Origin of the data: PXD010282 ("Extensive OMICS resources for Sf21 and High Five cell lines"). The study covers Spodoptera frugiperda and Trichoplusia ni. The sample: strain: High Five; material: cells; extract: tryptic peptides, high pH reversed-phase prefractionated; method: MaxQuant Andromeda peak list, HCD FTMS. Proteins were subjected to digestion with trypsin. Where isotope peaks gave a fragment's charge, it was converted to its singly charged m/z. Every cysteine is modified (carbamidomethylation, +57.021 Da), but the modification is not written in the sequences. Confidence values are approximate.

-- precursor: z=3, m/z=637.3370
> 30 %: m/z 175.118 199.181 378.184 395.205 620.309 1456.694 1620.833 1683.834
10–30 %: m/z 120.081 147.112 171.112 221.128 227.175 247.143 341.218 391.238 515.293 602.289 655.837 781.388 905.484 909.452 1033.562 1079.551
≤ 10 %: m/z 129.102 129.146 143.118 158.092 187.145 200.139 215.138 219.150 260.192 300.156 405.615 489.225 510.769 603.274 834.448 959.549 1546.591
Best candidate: LLNLMM[+15.9949]VGLQHEPDRK 0.35 / LLNLM[+15.9949]MVGLQHEPDRK 0.30 / LINLM[+15.9949]MVGLQHEPDRK 0.30
Ions assigned for the leading candidate:
| m/z | ion |
|---|---|
| 129.102 | y1-18 |
| 147.112 | y1 |
| 199.181 | a2 |
| 227.175 | b2 |
| 341.218 | b3 |
| 515.293 | y4 |
| 781.388 | y6 |
| 909.452 | y7 |
| 1079.551 | y9 |
| 1456.694 | y12 |
| 1683.834 | y14 |